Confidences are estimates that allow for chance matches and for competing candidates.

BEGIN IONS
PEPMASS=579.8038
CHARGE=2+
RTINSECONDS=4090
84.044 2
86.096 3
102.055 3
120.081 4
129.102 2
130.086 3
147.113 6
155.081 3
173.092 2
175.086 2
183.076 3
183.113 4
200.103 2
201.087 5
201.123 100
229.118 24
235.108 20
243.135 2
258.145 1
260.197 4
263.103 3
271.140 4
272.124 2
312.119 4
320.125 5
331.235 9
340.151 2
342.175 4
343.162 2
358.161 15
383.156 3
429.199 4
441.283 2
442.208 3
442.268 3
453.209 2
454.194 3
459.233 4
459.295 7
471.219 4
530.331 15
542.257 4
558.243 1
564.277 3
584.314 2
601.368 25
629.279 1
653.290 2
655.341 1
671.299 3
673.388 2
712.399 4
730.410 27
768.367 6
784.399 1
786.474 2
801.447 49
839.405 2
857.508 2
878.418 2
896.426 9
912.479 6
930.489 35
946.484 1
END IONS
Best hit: DLEAEAAQALK
How sure: 99%
Mods: none; Theoretical neutral mass: 1157.5928 Da; Precursor error: +0.2 ppm; Matched intensity: 78%; Bonds covered: 9 of 10; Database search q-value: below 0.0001; Protein: Outer envelope protein 80 (KIW84_057916, A0A9D4X4X6); Protein positions: 150-160; Organism: Pisum sativum
Fragment matches: 84.044 (E-H2O immonium) | 86.096 (L/I immonium) | 102.055 (E immonium) | 129.102 (y1-H2O) | 130.086 (y1-NH3) | 147.113 (y1) | 173.092 (EA-CO internal) | 183.076 (EA-H2O internal) | 200.103 (AQ internal) | 201.087 (EA internal) | 201.123 (a2) | 229.118 (b2) | 243.135 (LE internal) | 260.197 (y2) | 271.140 (AAQ internal) | 272.124 (AEA internal) | 331.235 (y3) | 340.151 (b3-H2O) | 342.175 (AAQA internal) | 343.162 (AEAA internal) | 358.161 (b3) | 429.199 (b4) | 441.283 (y4-H2O) | 442.268 (y4-NH3) | 459.295 (y4) | 530.331 (y5) | 558.243 (b5) | 601.368 (y6) | 629.279 (b6) | 712.399 (y7-H2O) | 730.410 (y7) | 801.447 (y8) | 912.479 (y9-H2O) | 930.489 (y9)

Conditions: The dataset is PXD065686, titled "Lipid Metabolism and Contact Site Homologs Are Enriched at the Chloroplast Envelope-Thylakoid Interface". The analysed material came from Lathyrus oleraceus. Sample conditions: material: chloroplast membrane fraction; extract: sucrose gradient membrane fraction, in-gel tryptic digest. The proteins had been digested by trypsin. Instrument = Orbitrap Eclipse.